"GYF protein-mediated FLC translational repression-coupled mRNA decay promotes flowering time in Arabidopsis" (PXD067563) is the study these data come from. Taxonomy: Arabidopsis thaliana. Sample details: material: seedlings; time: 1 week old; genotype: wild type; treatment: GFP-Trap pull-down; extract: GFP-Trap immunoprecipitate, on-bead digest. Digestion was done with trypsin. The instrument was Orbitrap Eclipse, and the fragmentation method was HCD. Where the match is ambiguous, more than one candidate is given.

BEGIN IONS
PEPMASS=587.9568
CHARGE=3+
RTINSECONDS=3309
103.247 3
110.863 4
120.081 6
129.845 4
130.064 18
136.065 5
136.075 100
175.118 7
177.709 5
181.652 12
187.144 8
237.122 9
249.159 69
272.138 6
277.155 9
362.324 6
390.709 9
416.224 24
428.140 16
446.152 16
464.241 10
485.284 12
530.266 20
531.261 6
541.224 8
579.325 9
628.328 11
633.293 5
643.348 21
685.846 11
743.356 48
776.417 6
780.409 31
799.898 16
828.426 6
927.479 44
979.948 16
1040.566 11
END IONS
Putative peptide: YLDDNTIFHLNPSGR [near certain]
Theoretical neutral mass: 1760.8482 Da
Precursor error: +0.2 ppm
Bond coverage: 11 of 14
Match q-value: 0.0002
Neutral mass: 1760.849 Da
Assigned peaks: 120.081 immonium F; 136.075 immonium Y; 175.118 y1; 249.159 a2; 277.155 b2; 390.709 y7 2+; 416.224 y4; 446.152 int. DDNT; 464.241 y8 2+; 530.266 y5; 628.328 y11 2+; 643.348 y6; 685.846 y12 2+; 743.356 y13 2+; 780.409 y7; 799.898 y14 2+; 927.479 y8; 1040.566 y9